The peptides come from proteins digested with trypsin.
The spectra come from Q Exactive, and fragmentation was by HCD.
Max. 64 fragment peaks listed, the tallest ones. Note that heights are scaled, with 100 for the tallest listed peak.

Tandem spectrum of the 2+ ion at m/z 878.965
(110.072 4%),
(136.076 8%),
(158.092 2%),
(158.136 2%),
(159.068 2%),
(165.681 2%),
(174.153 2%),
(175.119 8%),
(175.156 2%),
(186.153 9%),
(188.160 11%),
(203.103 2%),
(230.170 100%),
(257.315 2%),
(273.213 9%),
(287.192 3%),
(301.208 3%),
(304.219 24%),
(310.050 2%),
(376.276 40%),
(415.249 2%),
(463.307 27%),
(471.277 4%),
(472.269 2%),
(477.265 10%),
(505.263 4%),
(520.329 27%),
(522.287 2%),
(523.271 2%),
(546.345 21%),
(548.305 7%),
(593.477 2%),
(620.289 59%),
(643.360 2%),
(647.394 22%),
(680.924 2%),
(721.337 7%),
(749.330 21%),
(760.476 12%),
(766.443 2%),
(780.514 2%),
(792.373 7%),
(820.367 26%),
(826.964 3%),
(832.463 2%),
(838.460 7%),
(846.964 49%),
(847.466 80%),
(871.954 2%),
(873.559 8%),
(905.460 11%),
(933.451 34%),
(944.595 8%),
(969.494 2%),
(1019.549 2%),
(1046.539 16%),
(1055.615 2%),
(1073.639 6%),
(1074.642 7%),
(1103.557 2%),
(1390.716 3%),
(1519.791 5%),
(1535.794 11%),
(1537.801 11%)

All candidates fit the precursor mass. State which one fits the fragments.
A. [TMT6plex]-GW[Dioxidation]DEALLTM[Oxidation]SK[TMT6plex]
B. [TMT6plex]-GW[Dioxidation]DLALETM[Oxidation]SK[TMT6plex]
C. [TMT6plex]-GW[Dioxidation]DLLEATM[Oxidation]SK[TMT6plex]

A, peptide [TMT6plex]-GW[Dioxidation]DEALLTM[Oxidation]SK[TMT6plex]. How many b and y ions does each candidate match? 9 for A, 7 for B and 6 for C.

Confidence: 90%
Fragment annotation: 230.170 [intact tag], 287.192 [b1], 376.276 [y1], 463.307 [y2], 477.265 [a2], 505.263 [b2], 546.345 [y3-CH4SO], 620.289 [b3], 647.394 [y4-CH4SO], 721.337 [a4], 749.330 [b4], 760.476 [y5-CH4SO], 792.373 [a5], 820.367 [b5], 846.964 [precursor-CH4SO²⁺], 847.466 [precursor-CH4SO²⁺ iso1], 873.559 [y6-CH4SO], 905.460 [a6], 933.451 [b6], 944.595 [y7-CH4SO], 1046.539 [b7], 1073.639 [y8-CH4SO], 1074.642 [y8-CH4SO iso1]